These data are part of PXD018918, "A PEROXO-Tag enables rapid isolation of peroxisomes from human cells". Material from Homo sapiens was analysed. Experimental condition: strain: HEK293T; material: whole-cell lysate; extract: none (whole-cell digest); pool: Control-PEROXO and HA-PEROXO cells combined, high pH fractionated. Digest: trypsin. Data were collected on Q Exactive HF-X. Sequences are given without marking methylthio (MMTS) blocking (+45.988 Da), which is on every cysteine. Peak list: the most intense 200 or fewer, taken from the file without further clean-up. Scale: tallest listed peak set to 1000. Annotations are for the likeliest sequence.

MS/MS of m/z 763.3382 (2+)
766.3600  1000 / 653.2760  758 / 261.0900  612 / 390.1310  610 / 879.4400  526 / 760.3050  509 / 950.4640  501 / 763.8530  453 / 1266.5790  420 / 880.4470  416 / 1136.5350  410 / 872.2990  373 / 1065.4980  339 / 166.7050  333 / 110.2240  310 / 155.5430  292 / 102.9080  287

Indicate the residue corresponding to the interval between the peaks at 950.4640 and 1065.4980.
Delta = 115.0340; match: aspartate (D) (residue mass 115.0269).

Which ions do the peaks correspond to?
653.2760 y5; 766.3600 y6; 879.4400 y7; 950.4640 y8; 1065.4980 y9; 1136.5350 y10; 261.0900 b2; 390.1310 b3; 760.3050 b7; 880.4470 y7 13C

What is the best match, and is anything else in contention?
MEEADALIESLCR, 99%

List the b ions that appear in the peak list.
b2, b3 and b7.

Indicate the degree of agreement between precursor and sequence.
The m/z calculates to 763.3384, so the error is -0.3 ppm.

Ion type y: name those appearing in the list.
y5, y6, y7, y8, y9 and y10.

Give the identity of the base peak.
The peak at m/z 766.3600 is assigned to y6, which represents the last 6 residues (IESLCR), charge 1+.